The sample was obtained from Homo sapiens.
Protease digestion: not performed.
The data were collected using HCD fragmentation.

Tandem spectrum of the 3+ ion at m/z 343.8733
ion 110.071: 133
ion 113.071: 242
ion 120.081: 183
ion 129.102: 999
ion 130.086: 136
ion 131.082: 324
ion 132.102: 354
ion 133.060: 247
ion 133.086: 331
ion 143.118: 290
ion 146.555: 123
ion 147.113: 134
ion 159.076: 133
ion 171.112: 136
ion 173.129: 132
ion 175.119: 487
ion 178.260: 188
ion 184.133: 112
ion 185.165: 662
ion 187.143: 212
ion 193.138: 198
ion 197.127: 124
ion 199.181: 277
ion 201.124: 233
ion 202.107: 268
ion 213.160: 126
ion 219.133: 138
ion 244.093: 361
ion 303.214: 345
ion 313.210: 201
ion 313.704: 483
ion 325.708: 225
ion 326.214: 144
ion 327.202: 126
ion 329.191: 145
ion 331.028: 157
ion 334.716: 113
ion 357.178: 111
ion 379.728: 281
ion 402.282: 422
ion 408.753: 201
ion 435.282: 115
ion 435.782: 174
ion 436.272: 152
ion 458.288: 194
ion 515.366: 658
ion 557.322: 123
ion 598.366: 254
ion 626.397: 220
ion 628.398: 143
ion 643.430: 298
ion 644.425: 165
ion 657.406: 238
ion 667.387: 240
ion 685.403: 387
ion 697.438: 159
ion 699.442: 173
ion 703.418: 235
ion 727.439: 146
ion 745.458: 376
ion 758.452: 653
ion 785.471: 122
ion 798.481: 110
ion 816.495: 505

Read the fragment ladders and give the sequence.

Precursor (3+) at m/z 343.8733: neutral mass 1028.598 Da.

y ladder, read from the C-terminal end, beginning with water plus a proton (19.018):
y1 175.119: +156.101 = R
y2 303.214: +128.095 = K
y3 402.282: +99.068 = V
y4 515.366: +113.084 = L/I
y5 643.430: +128.064 = Q
y6 758.452: +115.022 = D
Between the last y ion and the whole peptide (MH+): 271.15 = an unread stretch

What the steps support is {271.15}DQLVKR; they leave the rest open. Mass does not tell L from I, so L stands for either.

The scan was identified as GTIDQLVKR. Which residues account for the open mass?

- GTI: calculated 271.153, observed 271.15
Peptide mass: 1028.598 Da (calculated).

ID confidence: 99%
Explained peaks: y4 at 515.366, y6 at 758.452, y1 at 175.119, y5-NH3++ at 313.704, y3 at 402.282, y2 at 303.214, a2 at 131.082, y5 at 643.430, y6++ at 379.728, y5-NH3 at 626.397, y7++ at 436.272, b2 at 159.076, IDQ internal at 357.178